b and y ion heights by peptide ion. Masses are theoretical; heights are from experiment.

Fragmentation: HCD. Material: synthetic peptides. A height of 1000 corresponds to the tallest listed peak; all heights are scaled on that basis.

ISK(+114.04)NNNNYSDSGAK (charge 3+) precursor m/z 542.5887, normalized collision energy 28
(147.1128,40) "y1"
(201.1234,120) "b2"
(218.1499,20) "y2"
(275.1714,40) "y3"
(362.2034,170) "y4"
(364.1665,60) "y7^2"
(393.1987,70) "b6^2"
(421.1880,20) "y8^2"
(443.2613,20) "b3"
(450.2201,100) "b7^2"
(477.2303,190) "y5"
(531.7518,50) "b8^2"
(557.3042,30) "b4"
(564.2624,1000) "y6"
(592.2523,10) "y11^2"
(671.3471,60) "b5"
(676.2973,10) "b11^2"
(704.8080,120) "b12^2"
(713.3213,190) "y12^2"
(727.3257,600) "y7"
(756.8373,380) "y13^2"
(785.3900,60) "b6"
(841.3687,240) "y8"
(899.4330,60) "b7"
(955.4116,30) "y9"
(1069.4545,20) "y10"
(1183.4974,40) "y11"

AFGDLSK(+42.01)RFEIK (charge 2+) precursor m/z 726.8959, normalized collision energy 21
(147.1128,430) "y1"
(219.1128,60) "b2"
(260.1969,910) "y2"
(391.1612,110) "b4"
(504.2453,40) "b5"
(531.8190,790) "y8^2"
(536.3079,60) "y4"
(589.3324,40) "y9^2"
(597.3011,570) "b10^2"
(617.8431,400) "y10^2"
(653.8431,320) "b11^2"
(692.4090,50) "y5"
(949.5466,180) "y7"
(1062.6306,50) "y8"
(1193.5950,1000) "b10"
(1234.6790,140) "y10"
(1306.6790,500) "b11"

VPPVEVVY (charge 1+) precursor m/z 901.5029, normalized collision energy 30
(197.1284,310) "b2"
(294.1812,360) "b3"
(393.2496,130) "b4"
(522.2922,820) "b5"
(621.3607,1000) "b6"
(720.4291,310) "b7"
(802.4345,630) "y7"

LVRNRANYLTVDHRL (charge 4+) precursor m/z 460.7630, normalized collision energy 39
(132.1019,110) "y1"
(213.1346,110) "y3^2"
(213.1598,10) "b2"
(270.6481,50) "y4^2"
(288.2030,110) "y2"
(320.2061,40) "b5^2"
(355.7246,20) "b6^2"
(401.2315,20) "b10^3"
(412.7461,760) "b7^2"
(425.2619,1000) "y3"
(494.2778,470) "b8^2"
(540.2889,260) "y4"
(550.8198,230) "b9^2"
(576.3202,10) "y14^3"
(601.3436,110) "b10^2"
(639.3573,80) "y5"
(708.3913,40) "b12^2"
(740.4050,70) "y6"

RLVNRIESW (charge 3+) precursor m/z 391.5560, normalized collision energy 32
(205.0972,1000) "y1"
(270.1924,70) "b2"
(292.1292,940) "y2"
(320.2061,260) "b5^2"
(369.2609,60) "b3"
(376.7481,50) "b6^2"
(441.2694,400) "b7^2"
(483.3038,50) "b4"
(484.7854,110) "b8^2"
(881.5316,20) "b7"

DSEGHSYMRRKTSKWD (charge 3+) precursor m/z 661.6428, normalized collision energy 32
(134.0448,68) "y1"
(203.0663,324) "b2"
(320.1241,284) "y2"
(332.1089,54) "b3"
(389.1303,27) "b4"
(448.2191,14) "y3"
(460.7511,27) "y7^2"
(526.1892,68) "b5"
(604.3218,41) "y9^2"
(610.2673,54) "b10^2"
(613.2213,27) "b6"
(636.2988,54) "y5"
(674.3148,27) "b11^2"
(685.8535,54) "y10^2"
(729.3695,351) "y11^2"
(764.3937,27) "y6"
(768.3546,68) "b13^2"
(797.8990,257) "y12^2"
(826.4097,851) "y13^2"
(832.4021,1000) "b14^2"
(890.9310,446) "y14^2"
(925.4418,41) "b15^2"
(934.4470,68) "y15^2"

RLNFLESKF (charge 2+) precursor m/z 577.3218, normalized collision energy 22
(166.0863,130) "y1"
(294.1812,110) "y2"
(381.2133,340) "y3"
(384.2354,20) "b3"
(387.2189,30) "b6^2"
(430.7349,20) "b7^2"
(494.7823,280) "b8^2"
(510.2558,50) "y4"
(531.3038,130) "b4"
(644.3879,230) "b5"
(773.4304,1000) "b6"
(860.4625,860) "b7"
(988.5574,160) "b8"

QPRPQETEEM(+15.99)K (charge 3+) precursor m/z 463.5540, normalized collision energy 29
(147.1128,60) "y1"
(191.6135,700) "b3^2"
(226.1186,190) "b2"
(240.1399,370) "b4^2"
(294.1482,370) "y2"
(304.1692,360) "b5^2"
(327.1442,130) "y5^2"
(368.6905,150) "b6^2"
(382.2197,520) "b3"
(419.2143,50) "b7^2"
(423.1908,240) "y3"
(479.2725,50) "b4"
(504.2211,50) "y8^2"
(552.2334,390) "y4"
(607.3311,790) "b5"
(653.2811,1000) "y5"
(736.3737,330) "b6"
(782.3237,840) "y6"
(910.3823,50) "y7"
(1007.4350,40) "y8"

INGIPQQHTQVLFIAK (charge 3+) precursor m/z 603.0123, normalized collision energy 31
(147.1128,60) "y1"
(218.1499,130) "y2"
(228.1343,140) "b2"
(285.1557,450) "b3"
(331.2340,60) "y3"
(398.2398,30) "b4"
(478.3024,50) "y4"
(591.3865,30) "y5"
(592.8430,20) "y10^2"
(656.8723,20) "y11^2"
(690.4549,20) "y6"
(705.3986,1000) "y12^2"
(761.9407,20) "y13^2"
(790.4514,60) "y14^2"
(818.5134,20) "y7"
(830.9621,10) "b15^2"
(847.4728,50) "y15^2"
(919.5612,50) "y8"
(1056.6200,60) "y9"
(1184.6786,40) "y10"
(1409.7899,30) "y12"

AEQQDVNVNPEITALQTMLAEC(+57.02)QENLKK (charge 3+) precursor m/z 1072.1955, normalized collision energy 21
(329.1456,300) "b3"
(457.2041,200) "b4"
(572.2311,400) "b5"
(671.2995,600) "b6"
(785.3424,200) "b7"
(884.4108,600) "b8"
(998.4537,200) "b9"
(1109.0663,600) "y19^2"
(1166.0878,1000) "y20^2"
(1215.6219,300) "y21^2"
(1272.6434,800) "y22^2"
(1322.1776,200) "y23^2"
(1379.6912,200) "y24^2"
(1443.7205,100) "y25^2"